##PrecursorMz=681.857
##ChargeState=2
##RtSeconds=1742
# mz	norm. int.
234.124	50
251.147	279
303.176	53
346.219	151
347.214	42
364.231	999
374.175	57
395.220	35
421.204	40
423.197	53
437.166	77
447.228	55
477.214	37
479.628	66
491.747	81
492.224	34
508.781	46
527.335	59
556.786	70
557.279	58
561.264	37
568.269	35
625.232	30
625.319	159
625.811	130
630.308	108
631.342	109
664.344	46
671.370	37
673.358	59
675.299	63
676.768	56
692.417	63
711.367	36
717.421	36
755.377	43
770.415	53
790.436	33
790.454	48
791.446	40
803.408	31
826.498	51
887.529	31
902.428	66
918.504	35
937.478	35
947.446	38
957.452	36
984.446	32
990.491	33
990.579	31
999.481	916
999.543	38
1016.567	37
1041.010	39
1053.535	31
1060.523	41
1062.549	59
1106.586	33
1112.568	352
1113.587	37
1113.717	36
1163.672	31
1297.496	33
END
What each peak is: {"251.15": "b_2", "303.18": "y_2", "346.22": "b_3-H2O", "364.23": "b_3", "556.79": "y_9^2+", "561.26": "y_4", "568.27": "internal-PNLNE", "625.32": "y_10^2+", "673.36": "parent-NH3^2+", "675.30": "y_5", "902.43": "y_7", "999.48": "y_8", "1060.52": "b_9", "1112.57": "y_9"}
First choice: LHLPNLNEEQR
Estimated confidence: very strong
Other contenders: -
Modifications: none
Chemical formula: C58H95N19O19
Share of listed intensity explained: 58%
Backbone bonds with an ion: 7 of 10
Source protein: Immunoglobulin G-binding protein A (spa, P38507)
Position in protein: 228-238
Observed mass: 1361.699 Da
Peptide ends: one end was not made by the enzyme

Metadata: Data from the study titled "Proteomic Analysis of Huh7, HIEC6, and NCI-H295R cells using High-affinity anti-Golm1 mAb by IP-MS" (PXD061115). Origin (species): Homo sapiens. Conditions of this sample: strain: NCI-H295R; treatment: control IgG pull-down; extract: immunoprecipitation. Proteolytic enzyme: trypsin. Spectra were acquired on Bruker Daltonics timsTOF series.